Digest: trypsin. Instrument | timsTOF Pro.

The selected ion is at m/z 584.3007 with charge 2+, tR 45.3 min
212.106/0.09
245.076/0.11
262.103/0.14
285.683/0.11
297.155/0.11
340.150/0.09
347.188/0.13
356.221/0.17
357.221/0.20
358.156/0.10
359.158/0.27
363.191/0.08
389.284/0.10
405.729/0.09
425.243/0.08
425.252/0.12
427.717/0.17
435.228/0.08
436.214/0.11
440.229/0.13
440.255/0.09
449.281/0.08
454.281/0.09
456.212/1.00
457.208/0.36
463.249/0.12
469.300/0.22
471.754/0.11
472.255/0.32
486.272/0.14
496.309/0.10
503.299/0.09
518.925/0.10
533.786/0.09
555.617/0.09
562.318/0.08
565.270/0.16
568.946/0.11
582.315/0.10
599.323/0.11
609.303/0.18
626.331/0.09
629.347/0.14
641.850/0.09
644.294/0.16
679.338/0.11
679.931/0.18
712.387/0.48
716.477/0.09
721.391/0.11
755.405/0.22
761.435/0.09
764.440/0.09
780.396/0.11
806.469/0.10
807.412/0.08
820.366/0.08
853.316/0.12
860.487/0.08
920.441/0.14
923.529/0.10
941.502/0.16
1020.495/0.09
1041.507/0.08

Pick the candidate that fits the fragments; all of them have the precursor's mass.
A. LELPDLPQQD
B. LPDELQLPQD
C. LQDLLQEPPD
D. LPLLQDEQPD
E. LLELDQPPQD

Answer: E
Per candidate, the matched b and y ions number 2 for A, 2 for B, 0 for C, 1 for D and 6 for E.

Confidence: almost certain, 99%
Explained peaks: y2-17 at 245.076; y2 at 262.103; b3 at 356.221; y3 at 359.158; y4 at 456.212; b4 at 469.300; b6 at 712.387